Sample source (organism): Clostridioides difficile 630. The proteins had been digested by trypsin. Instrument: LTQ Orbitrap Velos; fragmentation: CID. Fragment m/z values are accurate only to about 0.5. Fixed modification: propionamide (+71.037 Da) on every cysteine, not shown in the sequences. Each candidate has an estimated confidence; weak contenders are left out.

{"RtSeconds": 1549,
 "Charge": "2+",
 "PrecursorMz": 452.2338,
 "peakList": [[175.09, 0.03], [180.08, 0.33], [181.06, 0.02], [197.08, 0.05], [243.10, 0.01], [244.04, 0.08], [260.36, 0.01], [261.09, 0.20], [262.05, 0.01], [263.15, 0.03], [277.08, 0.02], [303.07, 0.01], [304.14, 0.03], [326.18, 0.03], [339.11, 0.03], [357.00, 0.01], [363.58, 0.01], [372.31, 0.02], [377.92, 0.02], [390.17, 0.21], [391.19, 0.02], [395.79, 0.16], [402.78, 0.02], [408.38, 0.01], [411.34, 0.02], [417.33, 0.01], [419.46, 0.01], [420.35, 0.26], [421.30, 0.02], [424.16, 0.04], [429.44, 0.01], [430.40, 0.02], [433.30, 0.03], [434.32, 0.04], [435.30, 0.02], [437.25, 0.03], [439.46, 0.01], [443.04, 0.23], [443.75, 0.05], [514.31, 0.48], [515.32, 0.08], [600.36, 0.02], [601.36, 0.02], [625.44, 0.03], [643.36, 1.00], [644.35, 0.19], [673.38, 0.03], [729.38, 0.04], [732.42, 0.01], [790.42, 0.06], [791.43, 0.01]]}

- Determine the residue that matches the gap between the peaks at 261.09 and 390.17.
  Peak-to-peak difference 129.08; matches glutamate (E), residue mass 129.04.

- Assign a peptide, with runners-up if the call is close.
  LM[Oxidation]EPIER (prob. 99%)

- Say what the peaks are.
  175.09 = y1; 261.09 = b2; 304.14 = y2; 390.17 = b3; 391.19 = b3+i; 395.79 = y6²⁺; 443.04 = p-H2O²⁺; 514.31 = y4; 515.32 = y4+i; 625.44 = y5-H2O; 643.36 = y5; 644.35 = y5+i; 729.38 = b6; 790.42 = y6; 791.43 = y6+i